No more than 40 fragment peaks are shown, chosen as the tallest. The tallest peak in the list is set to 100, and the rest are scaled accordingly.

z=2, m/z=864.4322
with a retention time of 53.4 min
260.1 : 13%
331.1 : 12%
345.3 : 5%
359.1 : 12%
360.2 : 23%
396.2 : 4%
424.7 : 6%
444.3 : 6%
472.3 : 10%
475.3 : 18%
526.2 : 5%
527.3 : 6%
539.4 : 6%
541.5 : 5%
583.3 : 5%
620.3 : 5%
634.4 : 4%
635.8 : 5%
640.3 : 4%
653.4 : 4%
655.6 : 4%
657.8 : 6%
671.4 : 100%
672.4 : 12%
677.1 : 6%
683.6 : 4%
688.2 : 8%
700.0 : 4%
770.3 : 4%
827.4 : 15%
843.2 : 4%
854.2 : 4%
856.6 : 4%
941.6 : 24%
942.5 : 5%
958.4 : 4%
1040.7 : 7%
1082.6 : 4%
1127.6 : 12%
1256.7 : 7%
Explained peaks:
y3 +NAR 360.2
y4 +N(deam) 475.3
y6 +PV 671.4
y7 +V 770.3
y8 +G 827.4
y9 +N 941.6
y11 +SV 1127.6
y12 +E 1256.7
b3 +SGD 260.1
b4 +V 359.1
b5 +I 472.3
b7 +ES 688.2
b10 +VNG 958.4
y6-H2O 653.4
b6-H2O 583.3
a4 331.1
a5 444.3
y6 13C 672.4
y9 13C 942.5
Match: SGDVIESVNGVPVN(deam)NAR
Confidence in the match: highly likely, 85%
Other candidates: SGDVIESVNGVPVNN(deam)AR [less likely, 10%]
PTMs: deamidation on N14 | Theoretical neutral mass: 1726.8486 Da | Error: +0.7 ppm | Explained intensity: 74% | Bond coverage: 11 of 16 | Precursor neutral mass: 1726.850 Da

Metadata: The sample was taken from Methylorubrum extorquens PA1. Conditions of this sample: strain: PA1; material: bacterial cells; setting: in planta (Arabidopsis thaliana phyllosphere). Peptides were produced with trypsin as the protease. The peptide ions were fragmented by HCD; the mass spectrometer was Orbitrap Fusion. The fragment scans are low resolution (about ±0.5 m/z).